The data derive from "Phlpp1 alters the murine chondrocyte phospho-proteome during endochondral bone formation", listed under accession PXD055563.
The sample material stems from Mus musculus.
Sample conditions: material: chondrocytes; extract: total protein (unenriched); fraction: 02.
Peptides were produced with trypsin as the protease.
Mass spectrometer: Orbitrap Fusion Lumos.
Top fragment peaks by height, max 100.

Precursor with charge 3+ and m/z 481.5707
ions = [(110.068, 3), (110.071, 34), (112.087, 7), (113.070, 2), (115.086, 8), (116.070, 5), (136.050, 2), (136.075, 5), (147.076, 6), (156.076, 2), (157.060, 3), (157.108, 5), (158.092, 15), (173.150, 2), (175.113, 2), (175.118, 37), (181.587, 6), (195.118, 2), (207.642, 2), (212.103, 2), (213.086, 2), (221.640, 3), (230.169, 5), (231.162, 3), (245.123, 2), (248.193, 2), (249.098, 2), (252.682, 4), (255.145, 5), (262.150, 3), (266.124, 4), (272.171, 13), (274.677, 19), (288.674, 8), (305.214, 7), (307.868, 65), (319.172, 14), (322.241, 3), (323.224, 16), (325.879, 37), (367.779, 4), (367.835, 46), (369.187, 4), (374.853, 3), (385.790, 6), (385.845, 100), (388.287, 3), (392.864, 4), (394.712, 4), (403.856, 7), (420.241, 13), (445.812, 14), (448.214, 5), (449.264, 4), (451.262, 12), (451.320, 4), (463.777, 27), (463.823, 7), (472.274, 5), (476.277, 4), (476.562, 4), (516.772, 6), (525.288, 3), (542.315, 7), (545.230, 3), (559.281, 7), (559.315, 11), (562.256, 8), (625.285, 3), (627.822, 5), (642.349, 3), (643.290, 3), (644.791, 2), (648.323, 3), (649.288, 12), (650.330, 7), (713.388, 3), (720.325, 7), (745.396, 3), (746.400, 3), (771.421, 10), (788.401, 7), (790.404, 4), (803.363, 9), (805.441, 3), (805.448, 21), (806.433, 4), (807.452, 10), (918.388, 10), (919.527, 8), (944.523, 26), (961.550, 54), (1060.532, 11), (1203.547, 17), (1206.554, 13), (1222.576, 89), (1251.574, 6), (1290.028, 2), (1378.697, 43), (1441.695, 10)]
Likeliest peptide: (tmtpro)-RDM(ox)ASNEGSR
Probability: 90%
Modified residues: a TMTpro tag on the N-terminus and oxidation on M3
Formula: C49[13C]7H96N18[15N]2O22S
Error: -0.1 ppm
Bonds covered: 9 of 9
From protein: RNA-binding protein 10 (Rbm10, Q99KG3)
Protein's organism: Mus musculus
Observed mass: 1441.690 Da
Order not shown by the fragments: none
Assigned peaks:
y1	175.118
y1-NH3	158.092
y3	319.172
y6	649.288
b2-NH3	559.315
b7-CH4SO	1060.532
y9-CH4SO	918.388
y8-CH4SO	803.363
y5	562.256
b2 2+	288.674
y7	720.325
cleaved tag	305.214
immonium R-NH3	112.087
y1-H2O	157.108
y4	448.214
y5-NH3	545.230
y2	262.150
b1 2+	231.162
y2-NH3	245.123